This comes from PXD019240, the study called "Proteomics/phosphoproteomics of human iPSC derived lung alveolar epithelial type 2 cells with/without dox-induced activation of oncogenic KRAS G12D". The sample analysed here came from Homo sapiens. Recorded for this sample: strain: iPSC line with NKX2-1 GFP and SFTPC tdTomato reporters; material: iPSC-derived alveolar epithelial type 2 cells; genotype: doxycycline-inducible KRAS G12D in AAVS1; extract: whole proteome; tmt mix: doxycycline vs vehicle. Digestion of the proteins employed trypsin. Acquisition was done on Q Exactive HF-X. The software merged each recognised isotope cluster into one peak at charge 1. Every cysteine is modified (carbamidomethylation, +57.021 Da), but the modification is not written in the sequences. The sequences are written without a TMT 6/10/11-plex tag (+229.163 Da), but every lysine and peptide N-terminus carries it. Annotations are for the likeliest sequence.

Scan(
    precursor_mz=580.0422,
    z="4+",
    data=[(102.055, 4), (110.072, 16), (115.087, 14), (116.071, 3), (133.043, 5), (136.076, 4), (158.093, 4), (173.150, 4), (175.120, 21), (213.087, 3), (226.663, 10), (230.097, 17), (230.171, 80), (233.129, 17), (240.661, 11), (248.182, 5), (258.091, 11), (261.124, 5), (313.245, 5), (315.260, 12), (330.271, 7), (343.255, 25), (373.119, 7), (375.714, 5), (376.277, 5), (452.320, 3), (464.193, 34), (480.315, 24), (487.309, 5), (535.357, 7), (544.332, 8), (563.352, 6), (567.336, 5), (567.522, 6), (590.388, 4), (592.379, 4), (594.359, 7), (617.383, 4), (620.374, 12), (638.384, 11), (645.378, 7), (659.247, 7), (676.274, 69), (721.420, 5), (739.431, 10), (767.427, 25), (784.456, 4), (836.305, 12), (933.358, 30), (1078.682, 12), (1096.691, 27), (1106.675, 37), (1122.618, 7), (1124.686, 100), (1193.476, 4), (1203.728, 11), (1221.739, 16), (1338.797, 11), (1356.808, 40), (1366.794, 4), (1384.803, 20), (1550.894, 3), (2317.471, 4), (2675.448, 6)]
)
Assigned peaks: y1 +R = 175.120 | y3 +CE = 464.193 | y5 +PD = 676.274 | y6 +C = 836.305 | y7 +P = 933.358 | y9 +PY = 1193.476 | b1 +I = 343.255 | b2 +H = 480.315 | b2^2 = 240.661 | b4 +TG = 638.384 | b5 +E = 767.427 | b6 +K = 1124.686 | b7 +P = 1221.739 | b8 +Y = 1384.803 | y1-17 = 158.093 | y5-17 = 659.247 | b3-18 = 563.352 | b4-18 = 620.374 | b6-18 = 1106.675 | b7-18 = 1203.728 | b8-18 = 1366.794 | a1 = 315.260 | a2 = 452.320 | a5 = 739.431 | a6 = 1096.691 | a8 = 1356.808 | int PD = 213.087 | int PC-28 = 230.097 | int PY-28 = 233.129 | int PC = 258.091 | int PY = 261.124 | int CPD = 373.119 | int EK = 487.309 | int GEK = 544.332 | int TGEK = 645.378 | immonium E = 102.055 | immonium H = 110.072 | immonium C(cam) = 133.043 | immonium Y = 136.076 | tag ion = 230.171
Matches:
1. IHTGEKPYPCPDCER - 0.99
PTMs: only the fixed ones; Formula: C94[13C]8H159N25[15N]2O30S2; Monoisotopic mass: 2316.1397 Da; Mass error: +0.0 ppm; Explained intensity: 84%; Measured neutral mass: 2316.140 Da